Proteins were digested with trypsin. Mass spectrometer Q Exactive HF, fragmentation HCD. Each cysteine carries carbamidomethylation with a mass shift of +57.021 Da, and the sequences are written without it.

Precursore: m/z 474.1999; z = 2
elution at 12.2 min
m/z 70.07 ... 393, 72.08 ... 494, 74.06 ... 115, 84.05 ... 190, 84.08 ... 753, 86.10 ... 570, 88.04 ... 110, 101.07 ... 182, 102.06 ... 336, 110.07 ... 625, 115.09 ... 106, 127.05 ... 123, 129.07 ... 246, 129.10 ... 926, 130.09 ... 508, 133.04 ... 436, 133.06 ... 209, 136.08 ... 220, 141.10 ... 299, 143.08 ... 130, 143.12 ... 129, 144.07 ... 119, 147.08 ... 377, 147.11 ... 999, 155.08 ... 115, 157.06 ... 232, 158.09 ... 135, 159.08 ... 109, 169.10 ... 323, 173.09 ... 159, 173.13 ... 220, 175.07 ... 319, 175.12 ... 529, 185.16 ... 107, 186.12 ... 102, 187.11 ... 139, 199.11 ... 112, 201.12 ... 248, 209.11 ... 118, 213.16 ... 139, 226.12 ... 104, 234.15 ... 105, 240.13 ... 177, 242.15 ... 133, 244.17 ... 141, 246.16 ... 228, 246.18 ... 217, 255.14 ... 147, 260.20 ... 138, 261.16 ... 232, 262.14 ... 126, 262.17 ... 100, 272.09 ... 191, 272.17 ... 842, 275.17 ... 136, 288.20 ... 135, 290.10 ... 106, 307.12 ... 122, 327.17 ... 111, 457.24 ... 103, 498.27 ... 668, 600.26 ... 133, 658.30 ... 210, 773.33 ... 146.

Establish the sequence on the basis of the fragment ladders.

Given a precursor m/z of 474.1999 and a charge of 2+, the neutral mass equals 946.385 Da.

From the C-terminus, the y series, with water plus one proton (19.018) as its origin:
y1 175.12: +156.10 = R
y2 272.17: +97.05 = P
y4 498.27: +226.10 = a gap consistent with E + P
y5 658.30: +160.03 = C(+57.02)
y6 773.33: +115.03 = D
What remains between the final y ion and the whole peptide (MH+)? 174.06 = tentatively S + S

b-ion ladder, read starting at the N-terminus, from a single proton (1.007):
b2 175.07: +174.06 = tentatively S + S
b3 290.10: +115.03 = D

So far the sequence reads <174.06>DC<226.10>PR, with masses in place of the unread parts.

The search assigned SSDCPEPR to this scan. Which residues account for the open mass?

174.06: SS, 174.064 by calculation
226.10: PE, 226.095 by calculation
Whole peptide: calculated 946.381 Da, measured 946.385.

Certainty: 0.99
Peak identities: 70.07 -> P immonium | 84.05 -> E-H2O immonium | 88.04 -> D immonium | 102.06 -> E immonium | 133.04 -> C(cam) immonium | 147.08 -> a2 | 157.06 -> b2-H2O | 158.09 -> y1-NH3 | 175.07 -> b2 | 175.12 -> y1 | 255.14 -> y2-NH3 | 272.09 -> b3-H2O | 272.17 -> y2 | 290.10 -> b3 | 498.27 -> y4 | 658.30 -> y5 | 773.33 -> y6